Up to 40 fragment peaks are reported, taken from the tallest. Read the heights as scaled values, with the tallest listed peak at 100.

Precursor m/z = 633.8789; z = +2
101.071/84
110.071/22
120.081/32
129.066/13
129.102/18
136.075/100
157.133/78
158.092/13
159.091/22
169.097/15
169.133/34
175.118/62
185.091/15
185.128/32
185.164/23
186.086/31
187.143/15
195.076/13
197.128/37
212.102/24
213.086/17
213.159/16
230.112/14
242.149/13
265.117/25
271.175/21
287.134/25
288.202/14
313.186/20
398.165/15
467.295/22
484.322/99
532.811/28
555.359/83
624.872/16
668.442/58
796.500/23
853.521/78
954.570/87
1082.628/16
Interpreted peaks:
175.12	y1+
288.20	y2+
484.32	y4+
555.36	y5+
668.44	y6+
796.50	y7+
853.52	y8+
954.57	y9+
1082.63	y10+
185.13	b2+
313.19	b3+
158.09	y1-NH3+
271.18	y2-NH3+
467.30	y4-NH3+
532.81	y10-H2O++
157.13	a2+
624.87	p-H2O++
169.10	AP internal
169.13	PV-CO internal
185.16	VL-CO internal
186.09	GQ internal
197.13	PV internal
212.10	QT-H2O internal
213.16	VL internal
230.11	QT internal
242.15	LQ internal
287.13	QTG internal
101.07	imm. Q
Likeliest peptide: ALQTGQLAPVLR 0.99
Modified residues: none; Elemental formula: C56H99N17O16; Precursor mass error: -1.8 ppm; Share of listed intensity explained: 78%; Backbone bonds with an ion: 9 of 11; Observed mass: 1265.743 Da

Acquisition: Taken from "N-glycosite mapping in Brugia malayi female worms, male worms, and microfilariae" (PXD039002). The sample material stems from Brugia malayi. Recorded for this sample: material: microfilariae; time: microfilariae; treatment: PNGase F deglycosylation in 18O water; extract: total tryptic peptides (no enrichment). Cleaved with trypsin. Acquisition: HCD on Q Exactive.